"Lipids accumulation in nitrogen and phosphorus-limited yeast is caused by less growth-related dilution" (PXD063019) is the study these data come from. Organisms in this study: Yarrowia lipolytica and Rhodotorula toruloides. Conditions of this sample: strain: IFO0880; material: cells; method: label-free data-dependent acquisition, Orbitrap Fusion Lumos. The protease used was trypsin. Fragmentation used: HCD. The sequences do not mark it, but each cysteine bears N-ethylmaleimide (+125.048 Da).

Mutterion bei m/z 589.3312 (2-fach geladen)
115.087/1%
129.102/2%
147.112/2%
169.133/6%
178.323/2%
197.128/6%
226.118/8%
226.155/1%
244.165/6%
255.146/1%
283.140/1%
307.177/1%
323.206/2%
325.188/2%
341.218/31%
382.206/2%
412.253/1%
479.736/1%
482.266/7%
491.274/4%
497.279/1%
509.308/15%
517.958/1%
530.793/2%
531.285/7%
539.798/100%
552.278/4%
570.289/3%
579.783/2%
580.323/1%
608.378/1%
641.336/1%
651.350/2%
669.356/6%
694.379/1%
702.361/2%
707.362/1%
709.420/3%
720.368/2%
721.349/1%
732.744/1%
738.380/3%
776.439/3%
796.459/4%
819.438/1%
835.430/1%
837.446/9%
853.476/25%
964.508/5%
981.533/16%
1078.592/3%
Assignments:
y1-18: 129.102
y1: 147.112
a2: 169.133
b2: 197.128
internal-PQ: 226.118
y2-18: 226.155
y2: 244.165
internal-PQG: 283.140
b3-18: 307.177
y3-18: 323.206
b3: 325.188
y3: 341.218
b4: 382.206
y4: 412.253
y10-18(2+): 482.266
y10(2+): 491.274
y5: 509.308
y11-18(2+): 530.793
y11-17(2+): 531.285
y11(2+): 539.798
b6-18: 552.278
b6: 570.289
precursor-18(2+): 580.323
y6: 608.378
b7-18: 651.350
b7: 669.356
y7: 709.420
y8: 796.459
b9-18: 819.438
b9: 837.446
y9: 853.476
y10-17: 964.508
y10: 981.533
y11: 1078.592
Candidates, best first: {"VPQGSTVPAPPK": "secure, 99%"}
Molecular formula: C53H88N14O16 | Mass error: -2.1 ppm | Cleavages seen: 11 of 11 | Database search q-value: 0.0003